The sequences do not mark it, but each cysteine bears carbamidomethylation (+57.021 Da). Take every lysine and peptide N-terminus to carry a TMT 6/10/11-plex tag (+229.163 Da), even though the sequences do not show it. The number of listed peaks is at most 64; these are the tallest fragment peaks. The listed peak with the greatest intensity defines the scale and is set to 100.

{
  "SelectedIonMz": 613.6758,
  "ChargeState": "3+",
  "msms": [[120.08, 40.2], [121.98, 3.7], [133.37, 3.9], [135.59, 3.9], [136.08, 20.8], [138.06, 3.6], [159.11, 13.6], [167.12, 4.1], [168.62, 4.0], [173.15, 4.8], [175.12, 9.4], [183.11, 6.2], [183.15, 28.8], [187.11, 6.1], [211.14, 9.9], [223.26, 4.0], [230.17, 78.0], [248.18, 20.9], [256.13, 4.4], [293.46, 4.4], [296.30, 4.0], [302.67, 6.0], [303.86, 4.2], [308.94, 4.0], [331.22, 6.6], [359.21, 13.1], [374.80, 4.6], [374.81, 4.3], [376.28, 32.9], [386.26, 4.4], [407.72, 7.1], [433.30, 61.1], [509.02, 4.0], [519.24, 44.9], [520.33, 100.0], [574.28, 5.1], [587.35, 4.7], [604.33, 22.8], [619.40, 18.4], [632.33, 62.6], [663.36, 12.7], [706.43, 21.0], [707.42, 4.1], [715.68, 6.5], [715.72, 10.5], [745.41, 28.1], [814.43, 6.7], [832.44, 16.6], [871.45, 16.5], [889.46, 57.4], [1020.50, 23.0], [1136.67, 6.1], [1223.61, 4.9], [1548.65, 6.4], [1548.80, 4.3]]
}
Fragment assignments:
376.28 → y1 +K
433.30 → y2 +G
520.33 → y3 +S
619.40 → y4 +V
706.43 → y5 +S
359.21 → b1 +E
519.24 → b2 +C
632.33 → b3 +I
745.41 → b4 +I
832.44 → b5 +S
889.46 → b6 +G
1020.50 → b7 +M
814.43 → b5-H2O
871.45 → b6-H2O
331.22 → a1
604.33 → a3
159.11 → internal-SV-CO
187.11 → internal-SV
230.17 → tag ion
Proposed sequence: ECIISGMLSVSGK
ID confidence: 0.99
Modified residues: only the fixed ones
Chemical formula: C73[13C]8H141N17[15N]2O24S2
Mass error: +0.5 ppm
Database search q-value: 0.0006
Order not fixed by the main ion series: none

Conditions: Conditions of this sample: organism: Eulimnogammarus verrucosus; material: whole body; setting: lake littoral, field collected. Proteolysis was carried out with trypsin. The peptides were measured on Q Exactive HF. Charge deconvolution was applied to those fragments whose charge was readable.